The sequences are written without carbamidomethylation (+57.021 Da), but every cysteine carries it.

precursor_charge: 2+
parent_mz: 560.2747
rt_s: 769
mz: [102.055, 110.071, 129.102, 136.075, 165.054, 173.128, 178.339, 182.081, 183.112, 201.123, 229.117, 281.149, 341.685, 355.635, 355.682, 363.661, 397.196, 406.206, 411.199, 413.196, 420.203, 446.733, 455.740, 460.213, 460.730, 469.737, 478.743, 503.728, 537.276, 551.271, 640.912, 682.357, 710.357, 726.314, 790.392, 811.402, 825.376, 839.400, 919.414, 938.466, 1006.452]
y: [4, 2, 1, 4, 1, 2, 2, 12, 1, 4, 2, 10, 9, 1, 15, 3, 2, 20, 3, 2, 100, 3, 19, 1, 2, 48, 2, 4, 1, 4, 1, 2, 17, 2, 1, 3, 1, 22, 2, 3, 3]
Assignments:
102.055: imm(E)
110.071: imm(H)
136.075: imm(Y)
173.128: a2
182.081: y1
183.112: b2-H2O
201.123: b2
229.117: int EV
281.149: y2
355.682: b6++
411.199: b7-H2O++
420.203: b7++
460.213: y7++
460.730: b8-H2O++
469.737: b8++
503.728: y8++
551.271: precursor-H2O++
682.357: a6
710.357: b6
811.402: a7
839.400: b7
938.466: b8
1006.452: y8
Possible identities: {"LSERSHEVY": "99%"}
Molecular formula: C48H74N14O17
Calculated monoisotopic mass: 1118.5356 Da
Precursor error: -0.7 ppm
Cleavages seen: 5 of 8
Protein's organism: Homo sapiens
Measured neutral mass: 1118.535 Da
Cleavage: one end was not made by the enzyme

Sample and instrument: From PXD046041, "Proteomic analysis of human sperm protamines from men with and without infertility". Taxon: Homo sapiens. The sample: material: sperm; extract: acid-extracted protamines, gel bands of protamine 1 and 2. Protein cleavage by chymotrypsin. Spectra were acquired on Orbitrap Fusion Lumos.